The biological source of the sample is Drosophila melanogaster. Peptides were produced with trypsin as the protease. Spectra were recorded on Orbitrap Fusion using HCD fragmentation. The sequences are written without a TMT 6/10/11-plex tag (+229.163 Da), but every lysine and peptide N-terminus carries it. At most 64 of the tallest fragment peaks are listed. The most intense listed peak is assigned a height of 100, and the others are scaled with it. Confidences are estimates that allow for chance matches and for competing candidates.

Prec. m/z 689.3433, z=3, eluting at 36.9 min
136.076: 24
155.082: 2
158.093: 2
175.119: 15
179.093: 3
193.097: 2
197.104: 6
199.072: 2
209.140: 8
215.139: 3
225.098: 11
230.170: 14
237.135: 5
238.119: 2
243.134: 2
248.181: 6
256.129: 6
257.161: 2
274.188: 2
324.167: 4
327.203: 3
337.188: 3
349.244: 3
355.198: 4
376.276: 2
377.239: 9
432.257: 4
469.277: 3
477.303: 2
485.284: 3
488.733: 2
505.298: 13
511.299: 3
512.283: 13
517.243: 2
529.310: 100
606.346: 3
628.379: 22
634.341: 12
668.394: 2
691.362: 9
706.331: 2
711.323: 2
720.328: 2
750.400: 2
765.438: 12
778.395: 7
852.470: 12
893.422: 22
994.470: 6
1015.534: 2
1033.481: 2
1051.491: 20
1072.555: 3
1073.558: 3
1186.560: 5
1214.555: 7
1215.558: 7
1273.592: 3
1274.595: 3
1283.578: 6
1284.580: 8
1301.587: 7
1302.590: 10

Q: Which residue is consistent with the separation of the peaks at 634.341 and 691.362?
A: The gap equals 57.021 and corresponds to glycine (G), which has a residue mass of 57.021.

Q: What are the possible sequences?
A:
* FQEGSDTGYSHVPGTVR (99%)

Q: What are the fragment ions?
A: y(1) +R (175.12), y(2) +V (274.19), y(4) +GT (432.26), y(5) +P (529.31), y(6) +V (628.38), y(7) +H (765.44), y(8) +S (852.47), y(9) +Y (1015.53), y(10) +G (1072.56), b(1) +F (377.24), b(2) +Q (505.30), b(3) +E (634.34), b(4) +G (691.36), b(5) +S (778.40), b(6) +D (893.42), b(7) +T (994.47), b(8) +G (1051.49), b(9) +Y (1214.56), b(10) +S (1301.59), y(1)-NH3 (158.09), y(2)-NH3 (257.16), y(5)-H2O (511.30), y(5)-NH3 (512.28), b(8)-H2O (1033.48), b(10)-H2O (1283.58), a(1) (349.24), a(2) (477.30), a(3) (606.35), a(5) (750.40), a(9) (1186.56), a(10) (1273.59), int. PG (155.08), int. SH-CO (197.10), int. HV-CO (209.14), int. SH (225.10), int. HV (237.14), int. PGT-H2O (238.12), int. PGT (256.13), int. SHV (324.17), int. VPGT (355.20), immonium Y (136.08), intact tag (230.17), y(10) iso1 (1073.56), b(9) iso1 (1215.56), a(10) iso1 (1274.60), b(10)-H2O iso1 (1284.58), b(10) iso1 (1302.59)

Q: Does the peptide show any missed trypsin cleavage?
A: Zero.